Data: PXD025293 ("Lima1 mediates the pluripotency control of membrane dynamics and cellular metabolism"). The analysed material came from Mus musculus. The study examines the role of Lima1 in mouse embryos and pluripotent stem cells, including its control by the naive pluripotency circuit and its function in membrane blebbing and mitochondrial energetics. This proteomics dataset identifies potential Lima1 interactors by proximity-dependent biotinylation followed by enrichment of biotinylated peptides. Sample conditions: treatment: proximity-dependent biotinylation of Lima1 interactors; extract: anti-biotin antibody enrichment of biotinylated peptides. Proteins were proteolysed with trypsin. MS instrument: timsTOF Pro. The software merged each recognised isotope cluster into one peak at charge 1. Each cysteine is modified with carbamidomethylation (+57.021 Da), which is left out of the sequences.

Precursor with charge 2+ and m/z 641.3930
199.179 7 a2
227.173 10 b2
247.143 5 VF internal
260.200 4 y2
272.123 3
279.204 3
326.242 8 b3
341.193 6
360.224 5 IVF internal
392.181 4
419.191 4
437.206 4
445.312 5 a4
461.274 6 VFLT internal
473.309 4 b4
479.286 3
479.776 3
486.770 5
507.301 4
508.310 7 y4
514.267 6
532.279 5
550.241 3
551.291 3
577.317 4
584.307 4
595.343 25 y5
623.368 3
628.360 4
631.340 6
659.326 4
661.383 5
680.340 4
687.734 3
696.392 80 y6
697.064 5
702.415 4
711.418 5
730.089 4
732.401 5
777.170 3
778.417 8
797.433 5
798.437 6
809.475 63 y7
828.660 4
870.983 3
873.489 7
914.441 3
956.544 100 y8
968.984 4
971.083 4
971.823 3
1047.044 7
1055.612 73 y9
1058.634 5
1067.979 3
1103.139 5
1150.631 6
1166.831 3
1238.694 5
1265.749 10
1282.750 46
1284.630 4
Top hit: LIVFLTSTFIK [very strong]
PTMs: none
Calculated mass: 1280.7744 Da
Precursor mass error: -2.3 ppm
Bonds covered: 7 of 10
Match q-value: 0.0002